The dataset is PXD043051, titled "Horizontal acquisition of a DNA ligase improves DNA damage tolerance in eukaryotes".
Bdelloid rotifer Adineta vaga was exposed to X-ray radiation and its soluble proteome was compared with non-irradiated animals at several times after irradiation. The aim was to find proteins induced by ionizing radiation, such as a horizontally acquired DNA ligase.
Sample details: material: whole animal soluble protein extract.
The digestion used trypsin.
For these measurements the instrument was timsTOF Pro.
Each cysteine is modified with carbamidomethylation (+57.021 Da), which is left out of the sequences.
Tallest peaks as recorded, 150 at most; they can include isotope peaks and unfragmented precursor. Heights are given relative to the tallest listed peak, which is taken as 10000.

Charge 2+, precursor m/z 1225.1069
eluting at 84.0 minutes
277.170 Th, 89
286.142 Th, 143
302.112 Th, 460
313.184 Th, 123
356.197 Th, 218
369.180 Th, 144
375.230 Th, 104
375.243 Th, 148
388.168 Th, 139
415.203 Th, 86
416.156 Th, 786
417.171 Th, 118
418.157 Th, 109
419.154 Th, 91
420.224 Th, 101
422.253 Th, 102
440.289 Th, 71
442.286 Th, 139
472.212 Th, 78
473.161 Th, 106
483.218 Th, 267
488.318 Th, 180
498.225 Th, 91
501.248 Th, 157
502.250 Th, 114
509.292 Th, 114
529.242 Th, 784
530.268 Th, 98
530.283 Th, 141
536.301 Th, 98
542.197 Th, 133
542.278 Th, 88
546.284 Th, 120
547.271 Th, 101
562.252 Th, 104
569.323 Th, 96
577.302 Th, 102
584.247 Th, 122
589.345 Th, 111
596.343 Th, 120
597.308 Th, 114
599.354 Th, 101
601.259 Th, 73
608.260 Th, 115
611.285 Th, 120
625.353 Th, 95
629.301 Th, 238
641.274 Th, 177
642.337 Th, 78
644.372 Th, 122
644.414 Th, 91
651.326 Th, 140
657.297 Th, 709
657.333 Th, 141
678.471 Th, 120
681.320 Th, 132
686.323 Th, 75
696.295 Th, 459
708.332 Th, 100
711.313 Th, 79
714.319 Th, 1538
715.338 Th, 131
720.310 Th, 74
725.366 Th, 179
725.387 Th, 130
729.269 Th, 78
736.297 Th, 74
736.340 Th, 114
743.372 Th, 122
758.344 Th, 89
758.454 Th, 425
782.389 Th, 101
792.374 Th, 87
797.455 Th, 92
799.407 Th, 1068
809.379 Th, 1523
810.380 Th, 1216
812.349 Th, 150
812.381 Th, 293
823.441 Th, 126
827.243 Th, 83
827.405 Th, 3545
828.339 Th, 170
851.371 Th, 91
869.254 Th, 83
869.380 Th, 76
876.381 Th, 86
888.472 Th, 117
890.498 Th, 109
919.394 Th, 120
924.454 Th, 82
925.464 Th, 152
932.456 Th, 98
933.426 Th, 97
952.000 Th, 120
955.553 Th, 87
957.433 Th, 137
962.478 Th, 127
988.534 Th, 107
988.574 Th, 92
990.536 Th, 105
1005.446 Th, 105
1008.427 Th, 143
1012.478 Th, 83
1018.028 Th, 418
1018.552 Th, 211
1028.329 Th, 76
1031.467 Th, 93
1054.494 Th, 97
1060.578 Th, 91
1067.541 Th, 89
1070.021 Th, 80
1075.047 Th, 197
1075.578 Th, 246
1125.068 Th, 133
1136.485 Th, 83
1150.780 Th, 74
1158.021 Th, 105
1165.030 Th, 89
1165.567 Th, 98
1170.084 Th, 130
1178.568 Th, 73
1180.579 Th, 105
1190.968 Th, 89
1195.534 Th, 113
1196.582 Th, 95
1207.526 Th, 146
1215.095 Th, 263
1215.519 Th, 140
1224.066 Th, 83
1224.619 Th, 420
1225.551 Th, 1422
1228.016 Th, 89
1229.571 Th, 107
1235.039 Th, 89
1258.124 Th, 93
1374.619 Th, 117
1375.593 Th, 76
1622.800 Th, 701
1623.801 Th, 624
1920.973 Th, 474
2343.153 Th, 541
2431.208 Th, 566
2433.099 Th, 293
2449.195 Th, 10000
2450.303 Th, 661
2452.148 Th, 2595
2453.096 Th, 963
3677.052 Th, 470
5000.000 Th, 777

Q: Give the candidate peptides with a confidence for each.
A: DWNIQGLPSDTFSTENGVIVTR, probability 99%

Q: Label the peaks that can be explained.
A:
375.23 → y3
488.32 → y4
644.41 → y6
758.45 → y7
988.53 → y9
1075.58 → y10
1622.80 → y15
1920.97 → y18
302.11 → b2
416.16 → b3
529.24 → b4
657.30 → b5
714.32 → b6
827.41 → b7
924.45 → b8
1374.62 → b12
952.00 → y18-H2O++
696.30 → b6-H2O
809.38 → b7-H2O
388.17 → a3
501.25 → a4
629.30 → a5
686.32 → a6
799.41 → a7
2449.20 → precursor
810.38 → b7-H2O M+1
1623.80 → y15 M+1

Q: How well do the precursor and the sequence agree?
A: The m/z calculates to 1225.1033, so the error is +2.9 ppm.

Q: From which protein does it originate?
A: AAA+ ATPase domain-containing protein (EDS130_LOCUS30510, A0A815DJQ3, Adineta ricciae), residues 3703 to 3724 (other genes whose proteins hold it: 3).

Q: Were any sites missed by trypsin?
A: No missed cleavages.